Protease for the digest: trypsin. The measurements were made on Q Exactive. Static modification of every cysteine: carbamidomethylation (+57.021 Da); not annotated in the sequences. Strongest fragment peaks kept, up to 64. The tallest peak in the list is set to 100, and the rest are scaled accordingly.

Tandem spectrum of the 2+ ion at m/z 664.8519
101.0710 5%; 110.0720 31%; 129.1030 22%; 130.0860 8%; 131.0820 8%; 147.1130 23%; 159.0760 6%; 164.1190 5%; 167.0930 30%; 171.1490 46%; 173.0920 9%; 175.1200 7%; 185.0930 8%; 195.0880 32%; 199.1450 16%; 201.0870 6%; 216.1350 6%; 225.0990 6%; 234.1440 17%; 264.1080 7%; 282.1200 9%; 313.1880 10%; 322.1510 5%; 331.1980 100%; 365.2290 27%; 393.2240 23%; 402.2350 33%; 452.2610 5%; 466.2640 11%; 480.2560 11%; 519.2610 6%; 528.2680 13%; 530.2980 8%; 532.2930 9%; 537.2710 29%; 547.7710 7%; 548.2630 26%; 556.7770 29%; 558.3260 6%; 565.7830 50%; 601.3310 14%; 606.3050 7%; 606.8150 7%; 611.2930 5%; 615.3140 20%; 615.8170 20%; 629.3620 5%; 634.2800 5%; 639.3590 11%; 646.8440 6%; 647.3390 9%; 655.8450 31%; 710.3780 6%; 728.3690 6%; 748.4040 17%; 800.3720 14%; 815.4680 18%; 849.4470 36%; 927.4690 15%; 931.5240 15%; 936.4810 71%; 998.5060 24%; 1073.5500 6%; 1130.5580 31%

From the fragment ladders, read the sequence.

Charge 2+ and m/z 664.8519 put the neutral mass of the precursor at 1327.689 Da.

Beginning at water plus a proton (19.018), read the y ions from the C-terminus:
y1 147.1130: +128.0952 = K
y2 234.1440: +87.0310 = S
y3 331.1980: +97.0540 = P
y4 402.2350: +71.0370 = A
y5 530.2980: +128.0630 = Q
y6 601.3310: +71.0330 = A
y7 748.4040: +147.0730 = F
y8 849.4470: +101.0430 = T
y9 936.4810: +87.0340 = S
y10 1073.5500: +137.0690 = H
y11 1130.5580: +57.0080 = G
Last y -> MH+ (whole peptide): 198.14 = a gap consistent with V + V

b fragments, read from the N-terminus, starting with one proton (1.007):
b2 199.1450: +198.1377 = a gap consistent with V + V
b4 393.2240: +194.0790 = perhaps G + H (order unknown)
b5 480.2560: +87.0320 = S
b7 728.3690: +248.1130 = perhaps F + T (order unknown)
b9 927.4690: +199.1000 = perhaps A + Q (order unknown)
b10 998.5060: +71.0370 = A
Last b ion to whole peptide (MH+, less water): 312.18 = a gap of unknown composition

Combined: <gap 198.1377>GHSTFAQAPSK. These steps give only the mass of each gap.

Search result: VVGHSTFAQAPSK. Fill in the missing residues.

- VV: calculated 198.137, observed 198.1377
The peptide's calculated mass is 1327.688 Da.

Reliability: 0.99
Annotated peaks: immonium Q = 101.0710 | immonium H = 110.0720 | y1-H2O = 129.1030 | y1-NH3 = 130.0860 | y1 = 147.1130 | int. GH-CO = 167.0930 | a2 = 171.1490 | int. PS = 185.0930 | int. GH = 195.0880 | b2 = 199.1450 | y2-H2O = 216.1350 | int. HS = 225.0990 | y2 = 234.1440 | int. GHS-H2O = 264.1080 | int. GHS = 282.1200 | y3-H2O = 313.1880 | y3 = 331.1980 | a4 = 365.2290 | b4 = 393.2240 | y4 = 402.2350 | a5 = 452.2610 | b5 = 480.2560 | y10-H2O^2 = 528.2680 | y5 = 530.2980 | y10^2 = 537.2710 | y11-H2O^2 = 556.7770 | y11^2 = 565.7830 | y6 = 601.3310 | y12-H2O^2 = 606.3050 | y12^2 = 615.3140 | y12^2 iso1 = 615.8170 | parent-H2O^2 = 655.8450 | b7 = 728.3690 | y7 = 748.4040 | y8 = 849.4470 | b9 = 927.4690 | y9 = 936.4810 | b10 = 998.5060 | y10 = 1073.5500 | y11 = 1130.5580